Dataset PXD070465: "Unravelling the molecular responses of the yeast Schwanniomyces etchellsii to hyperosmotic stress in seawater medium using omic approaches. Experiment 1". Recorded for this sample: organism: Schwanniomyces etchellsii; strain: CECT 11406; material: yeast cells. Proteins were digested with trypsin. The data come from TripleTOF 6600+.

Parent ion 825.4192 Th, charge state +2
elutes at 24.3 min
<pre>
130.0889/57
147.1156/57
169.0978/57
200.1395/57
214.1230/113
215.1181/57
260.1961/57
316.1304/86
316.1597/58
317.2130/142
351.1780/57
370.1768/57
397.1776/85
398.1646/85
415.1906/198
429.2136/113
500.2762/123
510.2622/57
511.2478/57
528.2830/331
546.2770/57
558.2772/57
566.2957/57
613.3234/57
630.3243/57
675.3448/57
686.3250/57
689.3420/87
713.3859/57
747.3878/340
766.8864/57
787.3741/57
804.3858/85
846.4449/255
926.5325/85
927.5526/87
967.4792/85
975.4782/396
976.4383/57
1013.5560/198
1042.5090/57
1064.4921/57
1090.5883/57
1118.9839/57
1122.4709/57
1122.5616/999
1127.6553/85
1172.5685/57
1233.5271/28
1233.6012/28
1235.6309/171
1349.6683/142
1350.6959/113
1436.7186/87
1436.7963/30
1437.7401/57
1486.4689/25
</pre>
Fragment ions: 1122.5616 [y10], 975.4782 [y9], 747.3878 [y7], 528.2830 [b5], 846.4449 [y8], 415.1906 [b4], 1235.6309 [y11], 317.2130 [y3], 1349.6683 [y12], 1436.7186 [y13], 397.1776 [b4-H2O], 398.1646 [b4-NH3], 804.3858 [b7], 147.1156 [y1], 260.1961 [y2], 510.2622 [b5-H2O], 511.2478 [b5-NH3], 675.3448 [b6], 766.8864 [y14-H2O(2+)], 787.3741 [b7-NH3]
Best match: VNSNIFEVC[+57.0215]QAAGIK
Chance of being right: 0.99
Elemental formula: C71H116N20O23S | Precursor mass error: -0.3 ppm | Backbone bonds with an ion: 10 of 14 | Order taken from the database: V1-N2, C9-A12